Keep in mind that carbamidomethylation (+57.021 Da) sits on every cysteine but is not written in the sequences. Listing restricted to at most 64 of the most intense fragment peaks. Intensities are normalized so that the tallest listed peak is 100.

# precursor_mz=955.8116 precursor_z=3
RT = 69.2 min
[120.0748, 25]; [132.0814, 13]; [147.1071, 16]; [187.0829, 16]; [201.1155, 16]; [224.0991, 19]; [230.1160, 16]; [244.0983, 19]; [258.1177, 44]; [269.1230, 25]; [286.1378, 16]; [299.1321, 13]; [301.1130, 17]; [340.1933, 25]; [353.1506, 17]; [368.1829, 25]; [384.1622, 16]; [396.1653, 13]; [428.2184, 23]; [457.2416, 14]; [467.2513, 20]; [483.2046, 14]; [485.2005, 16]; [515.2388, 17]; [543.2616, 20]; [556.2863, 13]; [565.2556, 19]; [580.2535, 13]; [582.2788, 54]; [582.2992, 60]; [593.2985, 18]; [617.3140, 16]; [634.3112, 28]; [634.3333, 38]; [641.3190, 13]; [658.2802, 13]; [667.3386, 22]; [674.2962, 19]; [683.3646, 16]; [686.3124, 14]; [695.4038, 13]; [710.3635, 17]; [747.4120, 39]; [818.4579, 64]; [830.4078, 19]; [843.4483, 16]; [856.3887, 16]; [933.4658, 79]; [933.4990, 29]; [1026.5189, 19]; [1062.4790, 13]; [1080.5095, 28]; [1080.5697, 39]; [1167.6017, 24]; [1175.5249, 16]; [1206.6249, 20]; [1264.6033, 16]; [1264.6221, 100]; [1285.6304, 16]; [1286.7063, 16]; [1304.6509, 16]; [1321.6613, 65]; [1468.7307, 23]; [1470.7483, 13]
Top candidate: AWGLSSTPGNVVDIFGPSFN(+0.98)AINEMIK, probability 90%
Elemental formula: C130H197N31O40S
Calculated monoisotopic mass: 2864.4055 Da
Cleavages seen: 12 of 26
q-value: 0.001
Precursor neutral mass: 2864.413 Da
Fragment ions:
147.1071	y1
634.3333	y5
747.4120	y6
818.4579	y7
933.4658	y8
467.2513	y8++
1080.5095	y9
1167.6017	y10
1264.6221	y11
1321.6613	y12
1468.7307	y13
1304.6509	y25++
258.1177	b2
428.2184	b4
617.3140	y5-NH3
269.1230	internal PGN
286.1378	internal STP

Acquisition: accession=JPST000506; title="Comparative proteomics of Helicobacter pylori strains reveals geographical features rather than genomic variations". Recorded for this sample: organism: Helicobacter pylori. Peptides were generated by digestion with trypsin.